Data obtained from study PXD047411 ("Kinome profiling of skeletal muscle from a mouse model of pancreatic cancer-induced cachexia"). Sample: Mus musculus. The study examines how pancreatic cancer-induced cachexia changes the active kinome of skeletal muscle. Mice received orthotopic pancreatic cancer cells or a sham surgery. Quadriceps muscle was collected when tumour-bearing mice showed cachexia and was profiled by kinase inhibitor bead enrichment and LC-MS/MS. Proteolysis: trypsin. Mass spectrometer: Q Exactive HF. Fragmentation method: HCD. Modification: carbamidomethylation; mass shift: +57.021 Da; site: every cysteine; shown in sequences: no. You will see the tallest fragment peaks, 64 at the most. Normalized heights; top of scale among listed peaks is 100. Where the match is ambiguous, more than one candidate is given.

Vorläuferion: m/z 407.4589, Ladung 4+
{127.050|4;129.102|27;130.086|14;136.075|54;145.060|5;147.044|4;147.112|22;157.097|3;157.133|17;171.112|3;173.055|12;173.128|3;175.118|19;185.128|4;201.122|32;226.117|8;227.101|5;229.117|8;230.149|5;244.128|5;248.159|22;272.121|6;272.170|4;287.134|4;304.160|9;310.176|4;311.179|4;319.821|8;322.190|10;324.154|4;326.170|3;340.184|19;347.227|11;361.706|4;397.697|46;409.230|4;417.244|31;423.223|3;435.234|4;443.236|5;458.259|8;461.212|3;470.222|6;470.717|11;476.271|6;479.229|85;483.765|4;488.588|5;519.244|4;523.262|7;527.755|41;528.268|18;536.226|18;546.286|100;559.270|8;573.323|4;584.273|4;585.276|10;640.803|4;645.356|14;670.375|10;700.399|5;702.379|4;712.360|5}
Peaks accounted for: {"y1-H2O": 129.102, "y1-NH3": 130.086, "immonium Y": 136.075, "y1": 147.112, "y2-H2O": 230.149, "y2": 248.159, "int RPG": 311.179, "b8 3+": 319.821, "int PPE": 324.154, "int PEV": 326.170, "y3": 347.227, "int PPEV": 423.223, "y4-H2O": 458.259, "b8-H2O 2+": 470.222, "b8-NH3 2+": 470.717, "y4": 476.271, "b8 2+": 479.229, "y13 3+": 488.588, "b9-NH3 2+": 519.244, "int PGRPD": 523.262, "b9 2+": 527.755, "y5": 573.323, "b11 2+": 640.803, "y6": 670.375}
Proposed sequence: YDRPGRPDPPEVTK
Probability: 99%
Molecular formula: C71H111N21O23 | Monoisotopic mass: 1625.8162 Da | Matched intensity: 44% | From protein: Titin (Ttn, A2ASS6) | Species: Mus musculus | Measured neutral mass: 1625.806 Da | Order taken from the database: D2-D8